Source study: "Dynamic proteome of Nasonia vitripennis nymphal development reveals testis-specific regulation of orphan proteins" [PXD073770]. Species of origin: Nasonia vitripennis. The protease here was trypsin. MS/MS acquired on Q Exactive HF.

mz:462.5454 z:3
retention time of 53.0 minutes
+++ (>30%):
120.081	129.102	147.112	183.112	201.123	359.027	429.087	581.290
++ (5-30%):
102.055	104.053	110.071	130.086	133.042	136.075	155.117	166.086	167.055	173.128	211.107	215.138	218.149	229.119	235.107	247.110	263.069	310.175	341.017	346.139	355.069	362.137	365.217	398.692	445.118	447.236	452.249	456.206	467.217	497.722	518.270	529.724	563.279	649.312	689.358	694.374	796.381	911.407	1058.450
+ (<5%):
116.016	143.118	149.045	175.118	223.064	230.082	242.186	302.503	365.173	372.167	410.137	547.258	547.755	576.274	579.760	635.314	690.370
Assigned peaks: 102.055 (a1), 104.053 (imm(M)), 110.071 (imm(H)), 120.081 (imm(F)), 129.102 (y1-H2O), 130.086 (y1-NH3), 136.075 (imm(Y)), 147.112 (y1), 201.123 (a2), 211.107 (b2-H2O), 229.119 (b2), 310.175 (y2), 362.137 (int. VM(ox)D), 372.167 (int. AHY), 398.692 (y6++), 410.137 (int. M(ox)DF), 447.236 (y3), 456.206 (y7++), 497.722 (y8-CH4SO++), 518.270 (y4), 529.724 (y8++), 649.312 (y5), 796.381 (y6), 911.407 (y7), 1058.450 (y8)
Peptide: EVVM(ox)DFMAHYK, almost certain
Formula: C62H92N14O18S2 | Mass error: -0.8 ppm | Share of listed intensity explained: 45% | Bond coverage: 9 of 10 | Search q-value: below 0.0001 | From protein: Uncharacterized protein (A0A7M7TCF4) | Residues: 85-95 | Protein's organism: Nasonia vitripennis | Observed mass: 1384.614 Da | Residues the ladder does not order: E1-V2